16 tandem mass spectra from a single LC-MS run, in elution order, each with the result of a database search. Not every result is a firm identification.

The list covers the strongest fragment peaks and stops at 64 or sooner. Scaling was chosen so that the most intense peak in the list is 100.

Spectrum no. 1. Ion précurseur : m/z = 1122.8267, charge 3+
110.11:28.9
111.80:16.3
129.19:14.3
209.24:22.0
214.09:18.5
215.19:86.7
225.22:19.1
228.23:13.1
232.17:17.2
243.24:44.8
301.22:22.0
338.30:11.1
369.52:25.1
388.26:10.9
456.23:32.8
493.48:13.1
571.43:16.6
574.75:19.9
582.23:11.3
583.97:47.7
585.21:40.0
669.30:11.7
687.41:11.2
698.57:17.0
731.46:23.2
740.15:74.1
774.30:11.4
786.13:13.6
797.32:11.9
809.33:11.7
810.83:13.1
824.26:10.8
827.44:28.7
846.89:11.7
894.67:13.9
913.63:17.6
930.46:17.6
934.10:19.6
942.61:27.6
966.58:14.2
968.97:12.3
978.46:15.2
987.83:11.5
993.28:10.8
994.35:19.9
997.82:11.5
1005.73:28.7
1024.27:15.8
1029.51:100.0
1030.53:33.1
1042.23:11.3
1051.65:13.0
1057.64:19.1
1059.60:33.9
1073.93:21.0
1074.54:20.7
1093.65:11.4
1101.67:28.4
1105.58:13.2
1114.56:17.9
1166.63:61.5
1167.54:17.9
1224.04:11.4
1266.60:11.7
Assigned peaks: 1029.51 y9, 215.19 a2, 740.15 y14^2, 1166.63 y10, 583.97 y10^2, 243.24 b2, 1030.53 y9+i, 456.23 y4, 110.11 imm(H), 827.44 y7, 1005.73 y20^2, 942.61 y8, 225.22 b2-H2O, 1057.64 b9, 1167.54 y10+i, 232.17 y2, 698.57 y6, 571.43 b5, 894.67 y25^3, 1051.65 b20^2, 797.32 y15^2, 809.33 b23^3 or y7-H2O, 669.30 b6-NH3, 1224.04 y23^2, 338.30 b3-H2O
Candidate: EILNTDSM(+15.99)HYHGSNTGN(+0.98)GGVVHSDEIESHGR, probability 95%
Formula: C137H208N44O54S; Bonds covered: 16 of 30; Residues whose order the peaks leave open: E1-I2, L3-T5, S7-M8, Y10-H11, G12-G16, G18-V20, I26-E27, S28-H29, G30-R31

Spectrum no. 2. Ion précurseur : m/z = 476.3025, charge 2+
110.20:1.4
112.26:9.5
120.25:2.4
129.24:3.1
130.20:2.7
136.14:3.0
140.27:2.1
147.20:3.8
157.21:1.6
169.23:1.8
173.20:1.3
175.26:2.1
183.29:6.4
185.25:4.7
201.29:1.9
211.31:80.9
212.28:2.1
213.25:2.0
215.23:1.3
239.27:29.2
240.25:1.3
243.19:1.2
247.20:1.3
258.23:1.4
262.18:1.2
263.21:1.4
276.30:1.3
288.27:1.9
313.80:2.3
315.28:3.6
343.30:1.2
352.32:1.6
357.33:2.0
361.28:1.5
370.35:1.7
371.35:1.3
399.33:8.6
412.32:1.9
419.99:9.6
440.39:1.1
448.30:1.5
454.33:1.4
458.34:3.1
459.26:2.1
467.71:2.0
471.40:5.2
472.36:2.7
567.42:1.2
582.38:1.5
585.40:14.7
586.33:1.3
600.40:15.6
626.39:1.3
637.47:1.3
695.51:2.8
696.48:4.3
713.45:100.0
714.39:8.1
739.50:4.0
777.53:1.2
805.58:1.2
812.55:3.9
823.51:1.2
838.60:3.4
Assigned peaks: 713.45 y6, 211.31 a2, 239.27 b2, 600.40 y5, 112.26 a1, 714.39 y6+i, 471.40 y4, 696.48 y6-NH3, 812.55 y7, 147.20 y1, 315.28 y3, 129.24 y1-H2O, 695.51 y6-H2O, 140.27 b1
Candidate: (+26.02)-IVIERPAK, probability 70%

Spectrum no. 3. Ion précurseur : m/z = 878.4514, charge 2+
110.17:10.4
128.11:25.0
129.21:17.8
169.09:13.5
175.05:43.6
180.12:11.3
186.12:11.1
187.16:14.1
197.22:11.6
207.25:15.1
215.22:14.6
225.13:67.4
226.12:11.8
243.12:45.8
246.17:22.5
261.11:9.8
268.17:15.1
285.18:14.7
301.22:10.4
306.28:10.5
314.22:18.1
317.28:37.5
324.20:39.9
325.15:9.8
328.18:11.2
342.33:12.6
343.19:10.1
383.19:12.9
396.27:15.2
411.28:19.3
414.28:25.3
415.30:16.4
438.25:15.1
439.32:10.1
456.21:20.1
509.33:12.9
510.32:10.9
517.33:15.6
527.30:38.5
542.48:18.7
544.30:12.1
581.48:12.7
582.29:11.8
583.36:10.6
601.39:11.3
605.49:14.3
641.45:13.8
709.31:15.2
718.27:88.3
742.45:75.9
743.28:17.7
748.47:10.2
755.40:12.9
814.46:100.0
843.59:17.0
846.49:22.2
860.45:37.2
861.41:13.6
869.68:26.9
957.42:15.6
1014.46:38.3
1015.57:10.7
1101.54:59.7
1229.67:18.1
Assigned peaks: 742.45 y7, 225.13 b2-H2O, 1101.54 y11, 243.12 b2, 175.05 y1, 324.20 b3-H2O, 527.30 b5, 1014.46 y10 or b10, 317.28 y3, 869.68 prec-H2O^2, 128.11 a1, 246.17 y2, 456.21 b4, 1229.67 y12, 314.22 a3, 743.28 y7+i, 843.59 y8, 517.33 y5, 957.42 y9, 438.25 b4-H2O, 215.22 a2, 509.33 b5-H2O, 342.33 b3
Candidate: (+42.01)-LSVNAQSGNTPQSLAAR, probability 70%

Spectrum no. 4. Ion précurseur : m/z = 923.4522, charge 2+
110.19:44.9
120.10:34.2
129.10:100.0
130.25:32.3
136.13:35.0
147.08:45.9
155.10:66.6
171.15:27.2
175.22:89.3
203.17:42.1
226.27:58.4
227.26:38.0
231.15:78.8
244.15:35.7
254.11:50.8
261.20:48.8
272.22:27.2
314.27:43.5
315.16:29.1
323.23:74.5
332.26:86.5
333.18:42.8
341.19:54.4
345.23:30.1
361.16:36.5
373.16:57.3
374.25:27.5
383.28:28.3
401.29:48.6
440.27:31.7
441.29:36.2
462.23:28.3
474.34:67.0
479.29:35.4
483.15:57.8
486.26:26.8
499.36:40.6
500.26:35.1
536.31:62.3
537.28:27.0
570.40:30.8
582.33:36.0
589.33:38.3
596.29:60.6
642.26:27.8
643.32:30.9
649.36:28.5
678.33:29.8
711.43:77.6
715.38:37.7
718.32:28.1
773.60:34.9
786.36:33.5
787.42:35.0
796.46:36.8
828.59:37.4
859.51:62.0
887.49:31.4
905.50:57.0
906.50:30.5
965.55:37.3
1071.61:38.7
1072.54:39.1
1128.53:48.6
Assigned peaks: no assignments
Candidate: none found

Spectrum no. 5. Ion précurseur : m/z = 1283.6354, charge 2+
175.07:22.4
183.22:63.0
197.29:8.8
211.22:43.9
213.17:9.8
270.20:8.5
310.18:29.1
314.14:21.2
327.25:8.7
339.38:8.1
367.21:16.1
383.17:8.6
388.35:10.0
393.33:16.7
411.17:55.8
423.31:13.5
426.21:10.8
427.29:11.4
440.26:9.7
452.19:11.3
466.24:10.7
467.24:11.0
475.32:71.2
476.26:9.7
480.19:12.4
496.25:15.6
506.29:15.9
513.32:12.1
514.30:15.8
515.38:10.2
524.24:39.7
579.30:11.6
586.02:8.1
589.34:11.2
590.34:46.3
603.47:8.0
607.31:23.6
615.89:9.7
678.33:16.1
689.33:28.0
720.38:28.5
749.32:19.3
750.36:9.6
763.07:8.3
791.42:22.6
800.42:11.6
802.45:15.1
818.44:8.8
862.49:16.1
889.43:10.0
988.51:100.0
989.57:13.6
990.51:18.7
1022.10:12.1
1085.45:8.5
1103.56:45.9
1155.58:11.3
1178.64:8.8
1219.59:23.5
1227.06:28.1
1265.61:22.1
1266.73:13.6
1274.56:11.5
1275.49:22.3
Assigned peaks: 988.51 y9, 475.32 y4, 183.22 a2, 590.34 y5, 1103.56 y10, 211.22 b2, 524.24 b5, 720.38 b7, 1227.06 y24^2, 689.33 y6, 791.42 b8, 175.07 y1, 1275.49 y12, 990.51 b10, 862.49 b9, 506.29 b5-H2O, 496.25 a5, 802.45 y7, 989.57 y9+i, 423.31 b4, 1022.10 y20^2, 388.35 y3, 476.26 y4+i, 1178.64 b12
Candidate: LPPDTPVAAQTSIGDN(+0.98)GEIVDSNVR, probability 98%
Formula: C108H176N30O42; Bonds covered: 18 of 24; Residues whose order the peaks leave open: P3-D4, P6-V7, T11-S12, G14-D15, G17-E18, N23-V24

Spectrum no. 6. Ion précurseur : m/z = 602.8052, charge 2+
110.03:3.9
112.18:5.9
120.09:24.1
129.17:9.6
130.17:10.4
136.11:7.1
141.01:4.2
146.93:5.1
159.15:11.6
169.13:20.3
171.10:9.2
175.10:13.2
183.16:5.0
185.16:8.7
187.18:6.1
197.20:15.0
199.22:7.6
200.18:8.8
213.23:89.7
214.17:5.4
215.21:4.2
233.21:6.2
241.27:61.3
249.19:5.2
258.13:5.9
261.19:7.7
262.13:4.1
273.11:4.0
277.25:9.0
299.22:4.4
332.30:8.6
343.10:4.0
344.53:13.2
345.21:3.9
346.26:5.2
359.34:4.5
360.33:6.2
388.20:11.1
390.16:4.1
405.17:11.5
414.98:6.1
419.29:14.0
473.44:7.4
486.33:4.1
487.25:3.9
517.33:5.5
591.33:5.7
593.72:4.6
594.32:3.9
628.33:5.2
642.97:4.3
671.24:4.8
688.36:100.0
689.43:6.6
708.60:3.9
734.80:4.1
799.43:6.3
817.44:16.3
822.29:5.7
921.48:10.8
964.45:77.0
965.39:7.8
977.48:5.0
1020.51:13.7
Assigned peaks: 688.36 y6, 213.23 a2, 964.45 y8, 241.27 b2, 120.09 imm(F), 817.44 y7, 175.10 y1, 344.53 y6^2, 405.17 y3, 388.20 b3, 965.39 y8+i, 689.43 y6+i, 799.43 y7-H2O, 360.33 a3, 591.33 y5
Candidate: (+26.02)-TLFEPGEMVR, probability 85%
Bonds covered: 6 of 9; Residues whose order the peaks leave open: T1-L2, G6-E7, M8-V9

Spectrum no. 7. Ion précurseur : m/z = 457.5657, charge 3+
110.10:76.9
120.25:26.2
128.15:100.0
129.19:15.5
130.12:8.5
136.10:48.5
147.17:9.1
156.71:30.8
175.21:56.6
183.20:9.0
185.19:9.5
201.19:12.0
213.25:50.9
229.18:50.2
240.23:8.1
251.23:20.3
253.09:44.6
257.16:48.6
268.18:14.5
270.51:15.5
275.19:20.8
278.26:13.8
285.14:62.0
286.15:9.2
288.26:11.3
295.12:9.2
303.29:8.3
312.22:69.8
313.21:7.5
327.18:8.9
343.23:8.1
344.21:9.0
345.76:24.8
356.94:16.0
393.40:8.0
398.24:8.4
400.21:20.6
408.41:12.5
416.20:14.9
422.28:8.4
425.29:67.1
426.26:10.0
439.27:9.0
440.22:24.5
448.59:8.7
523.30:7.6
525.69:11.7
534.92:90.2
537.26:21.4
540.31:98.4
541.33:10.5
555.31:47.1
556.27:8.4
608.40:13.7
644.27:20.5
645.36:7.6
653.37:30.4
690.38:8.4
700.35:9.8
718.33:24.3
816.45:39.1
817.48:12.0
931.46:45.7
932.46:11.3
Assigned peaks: 128.15 a1, 540.31 y4, 534.92 y8^2, 110.10 imm(H), 312.22 y2, 425.29 y3, 285.14 b2-H2O, 175.21 y1, 213.25 y3^2, 136.10 imm(Y), 555.31 b4, 931.46 y7, 816.45 y6, 156.71 y2^2, 653.37 y5, 440.22 b3, 718.33 b5, 537.26 b4-H2O, 275.19 a2, 416.20 b6^2, 278.26 b4^2, 608.40 y9^2, 817.48 y6+i, 932.46 y7+i, 541.33 y4+i, 426.26 y3+i, 700.35 b5-H2O, 295.12 y2-NH3, 327.18 y5^2, 422.28 b3-H2O, 556.27 b4+i, 303.29 b2, 523.30 y4-NH3
Candidate: (+42.01)-LFHDYLDLHR, probability 85%
Formula: C64H91N17O17; Bonds covered: 9 of 9; Residues whose order the peaks leave open: none

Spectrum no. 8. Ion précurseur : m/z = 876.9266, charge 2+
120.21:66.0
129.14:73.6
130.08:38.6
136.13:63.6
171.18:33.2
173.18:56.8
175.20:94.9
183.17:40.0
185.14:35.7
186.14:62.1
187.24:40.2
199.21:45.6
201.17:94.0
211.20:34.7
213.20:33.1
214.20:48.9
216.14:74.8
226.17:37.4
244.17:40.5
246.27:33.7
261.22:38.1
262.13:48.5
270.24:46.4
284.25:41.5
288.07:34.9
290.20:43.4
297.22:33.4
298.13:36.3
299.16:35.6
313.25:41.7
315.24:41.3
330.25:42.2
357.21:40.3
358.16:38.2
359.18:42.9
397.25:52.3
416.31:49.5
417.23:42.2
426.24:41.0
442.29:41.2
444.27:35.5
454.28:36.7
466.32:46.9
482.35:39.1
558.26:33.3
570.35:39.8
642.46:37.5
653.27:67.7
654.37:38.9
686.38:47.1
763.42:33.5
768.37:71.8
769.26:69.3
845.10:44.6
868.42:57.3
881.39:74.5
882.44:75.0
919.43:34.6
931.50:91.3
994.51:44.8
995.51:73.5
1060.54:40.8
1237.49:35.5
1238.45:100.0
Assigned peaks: 175.20 y1, 201.17 b2, 881.39 y7, 768.37 y6, 653.27 y5, 120.21 imm(F), 173.18 a2, 416.31 b4, 994.51 y8, 290.20 y2, 183.17 b2-H2O, 1237.49 y10, 288.07 b3
Candidate: VTSQVNELLDFSEDR isolated at M+1, probability 99%
Formula: C74H118N20O29; Bonds covered: 10 of 14; Residues whose order the peaks leave open: V1-T2, N6-E7, F11-E13

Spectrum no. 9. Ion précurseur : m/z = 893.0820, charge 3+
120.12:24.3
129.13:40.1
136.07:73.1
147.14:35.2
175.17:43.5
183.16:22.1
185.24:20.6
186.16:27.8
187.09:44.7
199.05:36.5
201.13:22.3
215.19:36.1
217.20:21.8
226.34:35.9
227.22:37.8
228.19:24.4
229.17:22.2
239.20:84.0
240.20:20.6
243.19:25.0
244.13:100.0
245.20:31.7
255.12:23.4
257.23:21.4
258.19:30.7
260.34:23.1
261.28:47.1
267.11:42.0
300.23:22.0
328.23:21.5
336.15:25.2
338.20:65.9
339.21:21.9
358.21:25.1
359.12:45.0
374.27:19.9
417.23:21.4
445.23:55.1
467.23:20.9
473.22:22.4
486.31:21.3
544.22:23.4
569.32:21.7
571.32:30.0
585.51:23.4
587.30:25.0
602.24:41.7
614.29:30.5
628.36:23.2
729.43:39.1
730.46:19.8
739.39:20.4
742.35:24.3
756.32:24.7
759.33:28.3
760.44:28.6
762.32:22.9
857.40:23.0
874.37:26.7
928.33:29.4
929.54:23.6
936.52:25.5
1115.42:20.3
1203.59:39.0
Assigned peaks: 244.13 y2, 136.07 imm(Y), 359.12 y3, 129.13 y1-H2O, 227.22 b2, 199.05 a2, 147.14 y1, 571.32 y5, 928.33 y9, 358.21 b3, 587.30 b5, 742.35 y7, 628.36 y6, 857.40 y8, 569.32 b5-H2O, 486.31 b4
Candidate: IIMQTLDELGYDVADAADNGPDDPK isolated at M+1, probability 99%
Formula: C114H178N28O44S; Bonds covered: 12 of 24; Residues whose order the peaks leave open: L6-A16, P21-D22

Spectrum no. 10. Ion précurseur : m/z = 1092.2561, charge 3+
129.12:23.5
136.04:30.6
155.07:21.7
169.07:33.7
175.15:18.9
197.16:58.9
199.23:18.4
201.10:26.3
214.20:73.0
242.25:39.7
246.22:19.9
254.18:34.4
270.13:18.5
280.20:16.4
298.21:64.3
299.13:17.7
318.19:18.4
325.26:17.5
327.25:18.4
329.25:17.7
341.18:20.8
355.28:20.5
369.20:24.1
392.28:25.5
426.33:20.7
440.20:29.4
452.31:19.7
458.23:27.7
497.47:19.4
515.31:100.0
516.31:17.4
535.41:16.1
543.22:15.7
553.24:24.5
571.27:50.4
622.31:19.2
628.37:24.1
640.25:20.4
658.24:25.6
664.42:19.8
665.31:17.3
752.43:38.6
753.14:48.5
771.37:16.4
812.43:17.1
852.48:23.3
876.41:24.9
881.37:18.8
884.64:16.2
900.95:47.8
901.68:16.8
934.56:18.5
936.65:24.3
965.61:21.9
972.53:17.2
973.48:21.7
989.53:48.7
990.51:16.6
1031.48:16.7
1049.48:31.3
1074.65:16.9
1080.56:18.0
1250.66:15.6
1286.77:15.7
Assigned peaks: 515.31 y5, 214.20 a2, 900.95 y18^2, 242.25 b2, 752.43 y15^2, 136.04 imm(Y), 553.24 b6-NH3, 936.65 y19^2, 628.37 y6, 129.12 y1-H2O, 852.48 y8, 965.61 y9, 426.33 b4, 246.22 y2, 881.37 b9-H2O, 1080.56 y10, 516.31 y5+i, 812.43 b8, 1250.66 y12
Candidate: QLPSGSELSLYDIAPVTPGVAVDLSHIPTAVK, probability 90%
Formula: C148H240N36O47; Bonds covered: 13 of 31; Residues whose order the peaks leave open: Q1-L2, P3-S4, G5-L8, S9-I13, P15-T17, P18-V20, A21-V22, S25-H26, P28-A30, V31-K32

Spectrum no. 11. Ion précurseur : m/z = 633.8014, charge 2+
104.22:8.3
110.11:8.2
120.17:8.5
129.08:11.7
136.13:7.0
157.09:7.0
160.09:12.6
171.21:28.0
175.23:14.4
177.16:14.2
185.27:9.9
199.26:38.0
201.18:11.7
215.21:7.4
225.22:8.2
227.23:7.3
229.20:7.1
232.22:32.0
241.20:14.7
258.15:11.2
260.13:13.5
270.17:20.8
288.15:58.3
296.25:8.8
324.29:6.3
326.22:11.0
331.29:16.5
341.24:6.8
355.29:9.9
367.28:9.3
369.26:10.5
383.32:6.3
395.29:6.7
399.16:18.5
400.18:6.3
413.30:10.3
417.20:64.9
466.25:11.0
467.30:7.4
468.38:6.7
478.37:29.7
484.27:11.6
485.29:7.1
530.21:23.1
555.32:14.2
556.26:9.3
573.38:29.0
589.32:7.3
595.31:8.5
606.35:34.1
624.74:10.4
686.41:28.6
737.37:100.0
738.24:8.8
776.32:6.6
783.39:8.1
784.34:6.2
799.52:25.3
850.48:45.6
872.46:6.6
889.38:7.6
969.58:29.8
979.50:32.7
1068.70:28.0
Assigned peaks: 737.37 y6, 417.20 b3, 288.15 b2, 850.48 y7, 606.35 y5, 979.50 y8, 232.22 y2, 478.37 y4, 530.21 b4, 270.17 b2-H2O, 399.16 b3-H2O, 331.29 y3, 175.23 y1, 260.13 a2, 160.09 b1, 369.26 y6^2, 624.74 prec-H2O^2, 738.24 y6+i, 120.17 imm(F), 104.22 imm(M), 215.21 y2-NH3, 589.32 y5-NH3, 157.09 y1-H2O
Candidate: (+27.99)-MQEIMQFVGR, probability 85%
Formula: C54H87N15O16S2; Bonds covered: 9 of 9; Residues whose order the peaks leave open: none

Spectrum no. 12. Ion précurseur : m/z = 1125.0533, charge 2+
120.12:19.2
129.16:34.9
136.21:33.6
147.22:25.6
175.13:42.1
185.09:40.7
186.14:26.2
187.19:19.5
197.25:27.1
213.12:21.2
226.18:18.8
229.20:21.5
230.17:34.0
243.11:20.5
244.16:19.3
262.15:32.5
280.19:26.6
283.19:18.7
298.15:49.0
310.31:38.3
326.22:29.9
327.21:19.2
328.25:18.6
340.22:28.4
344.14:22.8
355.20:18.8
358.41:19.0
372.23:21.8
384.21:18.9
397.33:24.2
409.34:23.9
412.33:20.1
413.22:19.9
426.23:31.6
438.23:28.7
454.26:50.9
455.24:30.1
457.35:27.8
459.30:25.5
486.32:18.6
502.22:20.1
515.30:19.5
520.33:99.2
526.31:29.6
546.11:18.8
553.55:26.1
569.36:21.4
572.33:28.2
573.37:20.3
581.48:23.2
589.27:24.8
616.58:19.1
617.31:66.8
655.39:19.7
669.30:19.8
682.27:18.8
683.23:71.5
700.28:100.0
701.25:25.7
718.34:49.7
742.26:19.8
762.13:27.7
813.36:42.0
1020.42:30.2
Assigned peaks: 700.28 b6-H2O, 520.33 y4, 617.31 b5-H2O or y10^2, 454.26 b4-H2O, 718.34 b6, 813.36 b7-H2O, 310.31 y2, 129.16 y1-H2O, 136.21 imm(Y), 1020.42 y8, 340.22 b3-H2O, 147.22 y1, 243.11 b2, 502.22 y4-H2O, 358.41 b3
Candidate: ELDNYT(-18.01)LADLVEENQPLYK, probability 70%; or ELD(-18.01)NYTLADLVEENQPLYK, probability 15%

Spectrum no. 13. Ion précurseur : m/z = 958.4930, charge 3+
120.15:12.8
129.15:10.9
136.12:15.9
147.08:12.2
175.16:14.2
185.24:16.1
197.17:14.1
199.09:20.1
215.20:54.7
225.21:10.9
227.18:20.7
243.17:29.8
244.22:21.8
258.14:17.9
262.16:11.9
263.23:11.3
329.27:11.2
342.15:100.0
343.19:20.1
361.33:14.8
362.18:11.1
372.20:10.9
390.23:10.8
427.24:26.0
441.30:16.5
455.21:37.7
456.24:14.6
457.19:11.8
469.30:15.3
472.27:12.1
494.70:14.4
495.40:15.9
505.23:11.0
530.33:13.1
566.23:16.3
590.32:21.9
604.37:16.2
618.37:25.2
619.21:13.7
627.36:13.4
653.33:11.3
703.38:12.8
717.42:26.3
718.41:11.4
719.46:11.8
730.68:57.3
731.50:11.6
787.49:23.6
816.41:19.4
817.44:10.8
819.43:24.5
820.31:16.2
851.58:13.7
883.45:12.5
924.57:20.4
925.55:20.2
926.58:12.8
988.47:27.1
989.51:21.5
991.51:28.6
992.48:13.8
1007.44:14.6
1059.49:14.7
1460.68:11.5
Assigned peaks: 730.68 y13^2, 215.20 a2, 455.21 y12^3, 243.17 b2, 991.51 y8, 787.49 y14^2, 566.23 b5-H2O, 136.12 imm(Y), 469.30 b4, 361.33 y3, 1007.44 y18^2, 992.48 y8+i, 147.08 y1, 472.27 y4-H2O, 262.16 y2, 1460.68 y13, 653.33 y5, 129.15 y1-H2O, 225.21 b2-H2O
Candidate: ELPEDIYVVIEIPAN(+0.98)ADPIKYEVDK, probability 75%

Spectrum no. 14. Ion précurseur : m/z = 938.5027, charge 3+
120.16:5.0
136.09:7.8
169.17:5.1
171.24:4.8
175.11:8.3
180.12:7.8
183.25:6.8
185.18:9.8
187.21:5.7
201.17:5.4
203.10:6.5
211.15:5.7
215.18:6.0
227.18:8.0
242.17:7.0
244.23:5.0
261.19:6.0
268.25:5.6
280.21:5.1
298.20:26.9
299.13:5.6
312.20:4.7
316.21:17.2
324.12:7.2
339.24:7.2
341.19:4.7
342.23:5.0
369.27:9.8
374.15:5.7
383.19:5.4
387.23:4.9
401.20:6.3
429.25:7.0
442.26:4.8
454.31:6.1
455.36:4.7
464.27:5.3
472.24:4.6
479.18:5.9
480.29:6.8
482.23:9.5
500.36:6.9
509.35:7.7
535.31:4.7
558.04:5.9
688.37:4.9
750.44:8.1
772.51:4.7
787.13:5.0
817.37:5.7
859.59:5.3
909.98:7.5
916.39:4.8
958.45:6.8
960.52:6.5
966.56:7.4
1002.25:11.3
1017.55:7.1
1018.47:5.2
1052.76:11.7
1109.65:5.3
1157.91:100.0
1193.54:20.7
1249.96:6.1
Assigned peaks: 1157.91 y20^2, 298.20 b3-H2O, 1193.54 y21^2, 316.21 b3, 1052.76 y18^2, 1002.25 y17^2, 185.18 b2-H2O, 482.23 b5-H2O, 175.11 y1, 909.98 y15^2, 966.56 y16^2, 339.24 y5^2, 429.25 b4, 500.36 b5, 958.45 y8, 203.10 b2, 859.59 y14^2
Candidate: TTLLAPLTALTQW(+31.99)AADRPALQTLC(+57.02)R, probability 40%; or TTLLAPLTALTQW(+31.99)AADRPALQTIC(+57.02)R, probability 40%

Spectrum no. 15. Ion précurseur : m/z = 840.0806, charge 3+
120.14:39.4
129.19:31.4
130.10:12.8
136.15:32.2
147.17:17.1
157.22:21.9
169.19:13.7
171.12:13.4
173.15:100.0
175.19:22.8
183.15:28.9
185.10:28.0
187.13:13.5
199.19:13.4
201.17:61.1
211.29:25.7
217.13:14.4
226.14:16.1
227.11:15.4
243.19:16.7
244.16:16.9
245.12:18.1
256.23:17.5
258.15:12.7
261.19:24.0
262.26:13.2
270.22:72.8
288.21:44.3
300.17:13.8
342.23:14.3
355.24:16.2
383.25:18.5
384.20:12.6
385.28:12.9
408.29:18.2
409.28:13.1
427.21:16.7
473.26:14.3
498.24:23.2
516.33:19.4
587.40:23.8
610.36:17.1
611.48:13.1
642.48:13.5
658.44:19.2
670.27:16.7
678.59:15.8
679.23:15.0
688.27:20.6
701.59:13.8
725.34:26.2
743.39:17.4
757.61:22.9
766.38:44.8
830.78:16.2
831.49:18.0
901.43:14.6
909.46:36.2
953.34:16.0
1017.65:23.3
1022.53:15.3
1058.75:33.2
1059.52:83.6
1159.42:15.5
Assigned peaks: 173.15 a2, 1059.52 y10, 270.22 b3-H2O, 201.17 b2, 288.21 b3, 120.14 imm(F), 136.15 imm(Y), 129.19 y1-H2O, 183.15 b2-H2O, 725.34 b7-NH3 or y6-H2O, 261.19 y2, 498.24 b5, 383.25 b4-H2O, 408.29 y3, 831.49 y14^2, 743.39 y6, 147.17 y1, 244.16 y2-NH3, 243.19 y2-H2O, 953.34 y16^2, 901.43 y8, 642.48 y5
Candidate: SISIPDQ(+0.98)DRFWLSAGTTYAFNK, probability 50%; or SISIPDQDRFWLSAGTTYAFNK isolated at M+1, probability 30%

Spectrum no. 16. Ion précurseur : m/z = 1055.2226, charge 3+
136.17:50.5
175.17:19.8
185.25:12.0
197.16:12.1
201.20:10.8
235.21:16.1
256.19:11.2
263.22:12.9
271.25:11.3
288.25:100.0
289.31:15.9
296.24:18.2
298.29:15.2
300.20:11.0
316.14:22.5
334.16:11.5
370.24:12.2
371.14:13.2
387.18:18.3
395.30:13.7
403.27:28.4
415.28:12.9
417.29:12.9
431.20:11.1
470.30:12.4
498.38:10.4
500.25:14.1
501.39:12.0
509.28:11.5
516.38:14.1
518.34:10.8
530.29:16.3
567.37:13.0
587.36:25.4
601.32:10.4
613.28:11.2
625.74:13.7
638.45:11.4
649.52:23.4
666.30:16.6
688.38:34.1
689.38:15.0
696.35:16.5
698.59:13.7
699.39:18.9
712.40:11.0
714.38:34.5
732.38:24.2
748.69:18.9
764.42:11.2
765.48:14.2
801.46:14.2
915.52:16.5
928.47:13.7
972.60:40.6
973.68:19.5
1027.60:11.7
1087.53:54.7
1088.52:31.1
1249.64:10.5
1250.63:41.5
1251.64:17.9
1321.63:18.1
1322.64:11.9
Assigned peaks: 288.25 y2, 1087.53 y10, 136.17 imm(Y), 1250.63 y11, 972.60 y9, 714.38 b7-H2O, 688.38 y6, 1088.52 y10+i, 403.27 y3, 587.36 y5, 732.38 b7, 316.14 b3, 175.17 y1, 973.68 y9+i, 748.69 b15^2, 1321.63 y12, 1251.64 y11+i, 915.52 y8, 530.29 b5, 689.38 y6+i, 801.46 y7, 516.38 y4, 928.47 b9, 415.28 b4, 1322.64 y12+i, 1027.60 b10, 613.28 b6-H2O, 201.20 b2
Candidate: LSDVDTTPVVVNGVVYALAYN(+0.98)GNLTALDLR, probability 98%
Formula: C141H227N35O47; Bonds covered: 20 of 29; Residues whose order the peaks leave open: L1-S2, P8-V9, V11-V15, Y16-L18

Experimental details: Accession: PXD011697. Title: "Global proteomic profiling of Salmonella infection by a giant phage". Protein cleavage by trypsin. Instrument: Orbitrap Fusion Lumos. Expect fragment mass errors of up to 0.5 m/z.